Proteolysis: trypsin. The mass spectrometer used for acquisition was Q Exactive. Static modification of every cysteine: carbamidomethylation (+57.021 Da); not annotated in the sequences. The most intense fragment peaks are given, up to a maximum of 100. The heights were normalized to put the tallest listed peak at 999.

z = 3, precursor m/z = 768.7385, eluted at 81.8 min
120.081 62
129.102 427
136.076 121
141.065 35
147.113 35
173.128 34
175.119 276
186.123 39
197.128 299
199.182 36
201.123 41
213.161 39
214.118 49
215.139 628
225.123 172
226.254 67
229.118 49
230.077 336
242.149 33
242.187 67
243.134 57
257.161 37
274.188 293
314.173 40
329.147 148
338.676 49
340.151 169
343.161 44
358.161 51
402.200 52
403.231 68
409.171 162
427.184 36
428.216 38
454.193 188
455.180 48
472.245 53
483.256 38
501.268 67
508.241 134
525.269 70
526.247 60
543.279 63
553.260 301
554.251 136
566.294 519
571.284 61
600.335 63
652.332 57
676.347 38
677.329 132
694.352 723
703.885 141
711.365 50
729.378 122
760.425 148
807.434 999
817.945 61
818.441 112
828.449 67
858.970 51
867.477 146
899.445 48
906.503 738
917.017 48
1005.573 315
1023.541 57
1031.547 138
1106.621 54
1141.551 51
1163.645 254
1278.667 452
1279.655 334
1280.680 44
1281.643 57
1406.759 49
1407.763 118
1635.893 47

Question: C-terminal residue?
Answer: Arginine, R.

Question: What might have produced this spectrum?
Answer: {"ELDNVVDLKDGTVVLQYEVR": 0.99}

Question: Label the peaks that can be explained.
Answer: 136.076 immonium Y | 173.128 TV-CO internal | 175.119 y1 | 186.123 NV-CO internal | 201.123 TV internal | 213.161 VL internal | 214.118 NV internal | 215.139 a2 | 225.123 b2-H2O | 229.118 LD internal | 230.077 DN internal | 242.149 LQ internal | 242.187 LK internal | 243.134 b2 | 257.161 y2-NH3 | 274.188 y2 | 314.173 VVD internal | 329.147 DNV internal | 338.676 y5-H2O++ | 340.151 b3-H2O | 343.161 LDN internal | 358.161 b3 | 402.200 KDGT internal | 403.231 y3 | 428.216 DNVV internal | 454.193 b4-H2O | 455.180 b4-NH3 | 553.260 b5-H2O | 554.251 b5-NH3 | 566.294 y4 | 571.284 b10++ | 652.332 b6-H2O | 676.347 y5-H2O | 677.329 y5-NH3 | 694.352 y5 | 703.885 y12++ | 760.425 y13++ | 807.434 y6 | 817.945 y14++ | 818.441 y14++ isotope | 858.970 y15-NH3++ | 867.477 y15++ | 906.503 y7 | 917.017 y16++ | 1005.573 y8 | 1031.547 y18++ | 1106.621 y9 | 1163.645 y10 | 1278.667 y11 | 1281.643 b12-H2O | 1406.759 y12